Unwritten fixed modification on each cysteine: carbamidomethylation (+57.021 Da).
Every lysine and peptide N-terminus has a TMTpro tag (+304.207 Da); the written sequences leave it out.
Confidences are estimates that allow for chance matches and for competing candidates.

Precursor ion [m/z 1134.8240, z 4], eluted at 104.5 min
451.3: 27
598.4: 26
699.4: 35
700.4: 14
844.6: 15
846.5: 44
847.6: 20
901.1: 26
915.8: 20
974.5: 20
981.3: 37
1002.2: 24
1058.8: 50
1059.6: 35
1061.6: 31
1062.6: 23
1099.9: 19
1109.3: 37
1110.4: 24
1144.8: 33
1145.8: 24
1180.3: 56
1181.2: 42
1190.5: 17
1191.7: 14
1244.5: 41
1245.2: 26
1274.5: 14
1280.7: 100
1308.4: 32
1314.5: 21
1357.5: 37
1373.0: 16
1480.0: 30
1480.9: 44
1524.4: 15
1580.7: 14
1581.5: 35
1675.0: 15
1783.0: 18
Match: EALKDEYDDLSDLTAAQQETLSDWESQFTFK
Match confidence: near certain
Modifications: only the fixed ones | Formula: C183[13C]21H310N40[15N]6O69 | Theoretical neutral mass: 4535.2689 Da | Precursor mass error: -0.4 ppm | Protein: Membrane-associated progesterone receptor component 1 (PGRMC1, O00264) | Organism: Homo sapiens | Precursor neutral mass: 4535.267 Da
Assignments: y1 = 451.3, y2 = 598.4, y3 = 699.4, y3 13C = 700.4, b9(2+) = 844.6, y4 = 846.5, y4 13C = 847.6, b10(2+) = 901.1, y5 = 974.5, b12(2+) = 1002.2, b13(2+) = 1058.8, y6 = 1061.6, y6 13C = 1062.6, b14(2+) = 1109.3, b15(2+) = 1144.8, b16(2+) = 1180.3, y7 = 1190.5, y7 13C = 1191.7, b17(2+) = 1244.5, b18(2+) = 1308.4, b19(2+) = 1373.0, b21(2+) = 1480.0, b23(2+) = 1580.7, b10-H2O = 1783.0

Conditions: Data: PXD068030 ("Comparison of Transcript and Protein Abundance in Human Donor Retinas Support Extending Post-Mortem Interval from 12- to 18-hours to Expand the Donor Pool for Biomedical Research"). The sample analysed here came from Homo sapiens. enzyme=trypsin. Tandem mass spectra were obtained on Orbitrap Eclipse by means of CID fragmentation. Fragments were measured at unit resolution, so match them within 0.5 m/z.